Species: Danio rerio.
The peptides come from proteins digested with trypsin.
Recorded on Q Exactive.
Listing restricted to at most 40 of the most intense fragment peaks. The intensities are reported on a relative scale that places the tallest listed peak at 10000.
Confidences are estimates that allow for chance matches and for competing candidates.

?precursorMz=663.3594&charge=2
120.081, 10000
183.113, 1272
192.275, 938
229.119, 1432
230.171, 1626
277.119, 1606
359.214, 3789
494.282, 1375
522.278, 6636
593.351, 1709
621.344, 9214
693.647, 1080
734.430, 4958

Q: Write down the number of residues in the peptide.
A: 9 residues long.

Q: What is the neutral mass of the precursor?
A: (m/z − 1.00728) × 2 = 1324.704 Da.

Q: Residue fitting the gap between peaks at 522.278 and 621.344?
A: The gap comes to 99.066. The residue that fits is valine (V), residue mass 99.068.

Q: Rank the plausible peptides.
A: (+229.16)-EYVLPTFEV
Probability: 98%
Also possible: none in contention

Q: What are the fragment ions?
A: 120.081 -> imm. F, 621.344 -> b(3), 522.278 -> b(2), 734.430 -> b(4), 359.214 -> b(1), 593.351 -> a(3), 230.171 -> intact tag, 277.119 -> internal FE, 229.119 -> y(2)-H2O, 494.282 -> a(2)

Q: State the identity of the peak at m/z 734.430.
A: What appears at m/z 734.430 is b(4), namely the first 4 residues (EYVL), charge 1+.

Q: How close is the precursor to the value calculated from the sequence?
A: Calculated m/z: 663.3632; error: -5.7 ppm.

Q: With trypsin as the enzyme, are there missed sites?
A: Zero.